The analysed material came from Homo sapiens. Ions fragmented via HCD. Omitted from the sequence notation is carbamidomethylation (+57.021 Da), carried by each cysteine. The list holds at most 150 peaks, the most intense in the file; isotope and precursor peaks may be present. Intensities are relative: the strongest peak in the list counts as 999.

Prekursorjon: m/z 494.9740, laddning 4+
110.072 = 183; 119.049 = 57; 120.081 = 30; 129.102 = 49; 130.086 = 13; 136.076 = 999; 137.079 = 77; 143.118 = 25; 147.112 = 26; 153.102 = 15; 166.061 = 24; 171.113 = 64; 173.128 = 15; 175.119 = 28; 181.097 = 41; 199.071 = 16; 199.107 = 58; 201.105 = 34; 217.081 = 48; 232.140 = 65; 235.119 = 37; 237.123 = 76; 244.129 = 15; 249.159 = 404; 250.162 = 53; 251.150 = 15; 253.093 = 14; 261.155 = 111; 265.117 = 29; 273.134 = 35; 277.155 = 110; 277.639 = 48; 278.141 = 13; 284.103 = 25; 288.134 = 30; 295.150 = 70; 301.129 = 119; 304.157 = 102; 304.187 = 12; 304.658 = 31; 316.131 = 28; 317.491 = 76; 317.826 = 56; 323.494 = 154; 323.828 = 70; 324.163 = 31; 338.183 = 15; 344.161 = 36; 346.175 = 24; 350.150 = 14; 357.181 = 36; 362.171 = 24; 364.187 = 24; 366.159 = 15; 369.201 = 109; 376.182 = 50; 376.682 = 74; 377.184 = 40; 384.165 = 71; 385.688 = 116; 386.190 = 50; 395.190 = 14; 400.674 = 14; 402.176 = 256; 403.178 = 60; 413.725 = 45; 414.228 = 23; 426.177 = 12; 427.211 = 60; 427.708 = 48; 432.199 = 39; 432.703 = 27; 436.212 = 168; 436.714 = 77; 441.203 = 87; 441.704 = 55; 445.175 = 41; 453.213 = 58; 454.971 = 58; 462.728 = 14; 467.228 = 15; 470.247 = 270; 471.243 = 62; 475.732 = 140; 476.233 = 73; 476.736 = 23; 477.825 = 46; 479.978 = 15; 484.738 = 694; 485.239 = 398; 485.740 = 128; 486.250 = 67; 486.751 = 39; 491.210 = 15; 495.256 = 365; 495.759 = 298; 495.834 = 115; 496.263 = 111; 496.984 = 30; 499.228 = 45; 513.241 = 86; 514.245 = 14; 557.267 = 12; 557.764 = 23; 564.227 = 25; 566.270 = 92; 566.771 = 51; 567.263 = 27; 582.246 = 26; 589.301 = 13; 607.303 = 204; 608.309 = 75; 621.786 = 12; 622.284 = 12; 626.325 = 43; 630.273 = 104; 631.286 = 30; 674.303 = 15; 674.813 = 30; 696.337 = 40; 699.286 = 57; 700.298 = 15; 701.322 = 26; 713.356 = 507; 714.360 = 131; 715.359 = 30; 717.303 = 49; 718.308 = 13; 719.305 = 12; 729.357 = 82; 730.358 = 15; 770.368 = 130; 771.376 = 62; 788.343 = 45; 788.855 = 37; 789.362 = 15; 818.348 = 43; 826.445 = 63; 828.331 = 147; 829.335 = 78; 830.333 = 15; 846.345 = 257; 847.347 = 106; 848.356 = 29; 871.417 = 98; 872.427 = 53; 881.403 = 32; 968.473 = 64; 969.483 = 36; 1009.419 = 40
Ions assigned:
175.119	y1 +R
232.140	y2 +G
369.201	y3 +H
470.247	y4 +T
607.303	y5 +H
304.157	y5^2+
770.368	y6 +Y
385.688	y6^2+
871.417	y7 +T
436.212	y7^2+
968.473	y8 +P
484.738	y8^2+
323.494	y8^3+
566.270	y9^2+ +Y
674.303	y11^2+ +SE
265.117	b2 +TY
402.176	b3 +H
499.228	b4 +P
630.273	b5 +M
717.303	b6 +S
846.345	b7 +E
1009.419	b8 +Y
589.301	y5-18
295.150	y5-18^2+
376.682	y6-18^2+
427.211	y7-18^2+
475.732	y8-18^2+
557.267	y9-18^2+
621.786	y10-18^2+
384.165	b3-18
699.286	b6-18
350.150	b6-18^2+
828.331	b7-18
237.123	a2
818.348	a7
171.113	int PT-28
181.097	int PT-18
199.071	int SE-18
199.107	int PT
217.081	int SE
235.119	int HP
273.134	int YH-28
301.129	int YH
316.131	int PMS
344.161	int YPT-18
362.171	int YPT
366.159	int HPM
445.175	int PMSE
491.210	int EYPT
110.072	immonium H
136.076	immonium Y
137.079	immonium Y isotope
304.658	y5^2+ isotope
323.828	y8^3+ isotope
324.163	y8^3+ 2nd isotope
377.184	y6-18^2+ isotope
386.190	y6^2+ isotope
403.178	b3 isotope
436.714	y7^2+ isotope
476.233	y8-18^2+ isotope
476.736	y8-18^2+ 2nd isotope
485.239	y8^2+ isotope
485.740	y8^2+ 2nd isotope
566.771	y9^2+ isotope
608.309	y5 isotope
622.284	y10-18^2+ isotope
718.308	b6 isotope
719.305	b6 2nd isotope
771.376	y6 isotope
829.335	b7-18 isotope
830.333	b7-18 2nd isotope
847.347	b7 isotope
848.356	b7 2nd isotope
872.427	y7 isotope
969.483	y8 isotope
Call: TYHPMSEYPTYHTHGR (confidence 0.99)
Formula: C88H121N25O26S; Precursor mass error: +1.7 ppm; Explained intensity: 62%; From protein: Mucin-1 (MUC1, P15941); Precursor neutral mass: 1975.867 Da